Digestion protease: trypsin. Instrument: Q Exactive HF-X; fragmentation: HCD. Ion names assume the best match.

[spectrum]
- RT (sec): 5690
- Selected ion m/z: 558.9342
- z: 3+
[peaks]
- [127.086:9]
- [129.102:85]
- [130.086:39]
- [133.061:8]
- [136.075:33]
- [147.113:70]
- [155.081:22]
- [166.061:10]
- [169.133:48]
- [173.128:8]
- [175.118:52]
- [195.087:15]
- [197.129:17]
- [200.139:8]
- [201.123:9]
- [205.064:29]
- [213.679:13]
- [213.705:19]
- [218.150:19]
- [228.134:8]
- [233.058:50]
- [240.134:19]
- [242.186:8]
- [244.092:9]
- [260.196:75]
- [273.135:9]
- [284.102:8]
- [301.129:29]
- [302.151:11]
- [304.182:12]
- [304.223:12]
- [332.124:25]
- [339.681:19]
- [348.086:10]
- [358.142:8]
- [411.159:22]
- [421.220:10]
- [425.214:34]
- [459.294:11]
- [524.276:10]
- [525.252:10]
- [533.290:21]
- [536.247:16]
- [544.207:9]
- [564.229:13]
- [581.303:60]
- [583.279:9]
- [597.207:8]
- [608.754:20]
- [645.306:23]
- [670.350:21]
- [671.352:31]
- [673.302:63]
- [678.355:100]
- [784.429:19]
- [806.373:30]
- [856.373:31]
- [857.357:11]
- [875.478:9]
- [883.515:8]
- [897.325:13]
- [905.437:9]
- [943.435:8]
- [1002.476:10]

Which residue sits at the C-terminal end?
That is lysine (K).

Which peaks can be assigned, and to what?
147.113 -> y1+; 218.150 -> y2+; 459.294 -> y4+; 806.373 -> y7+; 905.437 -> y8+; 1002.476 -> y9+; 536.247 -> b4+; 673.302 -> b5+; 608.754 -> b10++; 129.102 -> y1-H2O+; 130.086 -> y1-NH3+; 200.139 -> y2-H2O+; 201.123 -> y2-NH3+; 421.220 -> a3+; 645.306 -> a5+; 332.124 -> int. VC(+58.01)A; 348.086 -> int. C(+58.01)AD; 358.142 -> int. PVC(+58.01); 544.207 -> int. PVC(+58.01)AD; 136.075 -> imm. Y

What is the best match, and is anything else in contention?
RYESHPVC(+58.01)ADLQAK
Match probability: 0.99
Other contenders: none close

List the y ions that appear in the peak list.
y1, y2, y4, y7, y8 and y9.

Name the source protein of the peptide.
Coiled-coil-helix-coiled-coil-helix domain containing 3 (CHCHD3, A0A8J8Y1A7, Callithrix jacchus), residues 181 to 194; it is shared, with other genes numbering 1.